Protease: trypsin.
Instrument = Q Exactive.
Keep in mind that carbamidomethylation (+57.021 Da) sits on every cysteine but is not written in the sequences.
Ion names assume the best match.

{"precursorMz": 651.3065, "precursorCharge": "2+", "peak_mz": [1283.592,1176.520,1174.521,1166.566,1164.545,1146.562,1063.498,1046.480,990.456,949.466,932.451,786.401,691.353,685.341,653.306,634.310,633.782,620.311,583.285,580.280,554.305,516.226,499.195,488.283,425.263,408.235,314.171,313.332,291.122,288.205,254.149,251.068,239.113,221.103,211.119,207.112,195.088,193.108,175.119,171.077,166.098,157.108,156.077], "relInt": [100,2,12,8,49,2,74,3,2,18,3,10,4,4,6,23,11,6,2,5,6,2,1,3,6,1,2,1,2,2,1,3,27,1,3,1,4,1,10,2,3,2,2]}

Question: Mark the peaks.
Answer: 157.108 y1-H2O, 175.119 y1, 211.119 a2, 221.103 b2-H2O, 239.113 b2, 288.205 y2, 408.235 y3-NH3, 425.263 y3, 499.195 b4-NH3, 516.226 b4, 554.305 y4, 685.341 y5, 786.401 y6, 949.466 y7, 1046.480 y8-NH3, 1063.498 y8, 1164.545 y9

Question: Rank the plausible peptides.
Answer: HTNYTMEHIR - 0.99

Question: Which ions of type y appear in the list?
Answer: y1, y2, y3, y4, y5, y6, y7, y8 and y9.

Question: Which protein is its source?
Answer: Alpha-actinin-1 (ACTN1, P12814), residues 705 to 714 (not unique: other genes encoding it, 2).

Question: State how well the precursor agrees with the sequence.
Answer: The theoretical value, m/z 651.3064, yields a relative error of +0.1 ppm.

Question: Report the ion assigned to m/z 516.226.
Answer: Assignment for m/z 516.226: b4, i.e. the first 4 residues (HTNY), charge 1+.